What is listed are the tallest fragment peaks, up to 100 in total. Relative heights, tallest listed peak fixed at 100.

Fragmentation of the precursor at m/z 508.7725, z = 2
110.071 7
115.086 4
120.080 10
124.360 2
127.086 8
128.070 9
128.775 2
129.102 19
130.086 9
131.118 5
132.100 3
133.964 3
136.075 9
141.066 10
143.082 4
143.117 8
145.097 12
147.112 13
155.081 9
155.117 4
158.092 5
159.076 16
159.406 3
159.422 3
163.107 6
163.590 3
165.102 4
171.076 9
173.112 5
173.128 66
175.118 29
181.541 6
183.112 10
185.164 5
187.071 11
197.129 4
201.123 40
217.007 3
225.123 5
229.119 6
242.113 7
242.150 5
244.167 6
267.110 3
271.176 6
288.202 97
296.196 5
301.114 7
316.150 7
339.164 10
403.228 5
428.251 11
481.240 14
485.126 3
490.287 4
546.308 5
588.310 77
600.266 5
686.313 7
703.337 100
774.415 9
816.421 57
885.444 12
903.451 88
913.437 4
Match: ISIDGQDIR
Conf.: near certain
Mods: none
Calculated mass: 1015.5298 Da
Explained intensity: 66%
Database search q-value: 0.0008
Protein match: Phosphatidylcholine translocator ABCB4 (Abcb4, P21440)
Residues: 450-458
Neutral mass: 1015.530 Da
Ions assigned: {"y1-NH3": 158.09, "a2": 173.13, "y1": 175.12, "b2-H2O": 183.11, "b2": 201.12, "internal-ID": 229.12, "y2-NH3": 271.18, "y2": 288.20, "b3-H2O": 296.20, "internal-DGQ": 301.11, "internal-SID": 316.15, "y3": 403.23, "y5": 588.31, "y6-NH3": 686.31, "y6": 703.34, "y7": 816.42, "y8-H2O": 885.44, "y8": 903.45}

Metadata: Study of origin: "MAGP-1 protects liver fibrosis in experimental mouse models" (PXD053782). The sample was sourced from Mus musculus. Conditions of this sample: material: liver extracellular matrix scaffold; genotype: wild type (Mfap2+/+ littermate); treatment: carbon tetrachloride (CCl4) injection; time: 8 weeks of CCl4; extract: decellularized insoluble matrix, in-solution digest. Enzyme used for proteolysis: trypsin. The fragmentation method was HCD, and the measurements were made on LTQ Orbitrap Elite.